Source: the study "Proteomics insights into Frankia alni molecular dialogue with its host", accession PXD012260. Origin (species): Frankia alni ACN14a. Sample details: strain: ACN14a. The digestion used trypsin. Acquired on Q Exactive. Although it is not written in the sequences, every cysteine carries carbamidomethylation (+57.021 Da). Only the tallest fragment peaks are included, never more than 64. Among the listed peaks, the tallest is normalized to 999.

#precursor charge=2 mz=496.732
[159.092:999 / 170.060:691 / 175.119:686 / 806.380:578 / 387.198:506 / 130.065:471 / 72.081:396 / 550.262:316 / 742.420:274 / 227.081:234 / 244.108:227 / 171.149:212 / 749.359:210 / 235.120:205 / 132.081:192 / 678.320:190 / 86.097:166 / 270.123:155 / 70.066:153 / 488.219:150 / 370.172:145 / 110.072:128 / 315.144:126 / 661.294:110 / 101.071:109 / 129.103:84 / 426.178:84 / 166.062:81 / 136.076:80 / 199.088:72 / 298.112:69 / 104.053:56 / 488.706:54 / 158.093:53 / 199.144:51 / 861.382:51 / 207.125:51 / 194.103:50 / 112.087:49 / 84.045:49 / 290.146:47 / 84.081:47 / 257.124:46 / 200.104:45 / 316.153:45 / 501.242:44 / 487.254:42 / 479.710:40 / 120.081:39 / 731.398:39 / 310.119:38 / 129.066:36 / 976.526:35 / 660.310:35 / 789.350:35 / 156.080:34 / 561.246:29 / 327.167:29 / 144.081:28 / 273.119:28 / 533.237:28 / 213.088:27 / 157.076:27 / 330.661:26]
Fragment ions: y1 at 175.119, y2 at 290.146, y3 at 387.198, y4 at 550.262, y5 at 678.320, y6 at 749.359, y7 at 806.380, b2 at 244.108, b3 at 315.144, y1-NH3 at 158.093, y2-NH3 at 273.119, y3-NH3 at 370.172, y4-NH3 at 533.237, y5-H2O at 660.310, y5-NH3 at 661.294, y5-H2O^2 at 330.661, y7-NH3 at 789.350, b4-NH3 at 426.178, p-NH3^2 at 488.219, internal GA at 129.066, internal AQ at 200.104, internal PD at 213.088, internal GAQ at 257.124, immonium P at 70.066, immonium Q-NH3 at 84.045, immonium Q at 101.071, immonium R-NH3 at 112.087, immonium Y at 136.076, immonium W at 159.092
Interpretation: WGAQYPDR [firm, 99%]
Mods: none | Chemical formula: C45H61N13O13 | Calculated monoisotopic mass: 991.4512 Da | Explained intensity: 55% | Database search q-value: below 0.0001 | From protein: Acetate--CoA ligase (acs, Q0RDF8) | Precursor neutral mass: 991.449 Da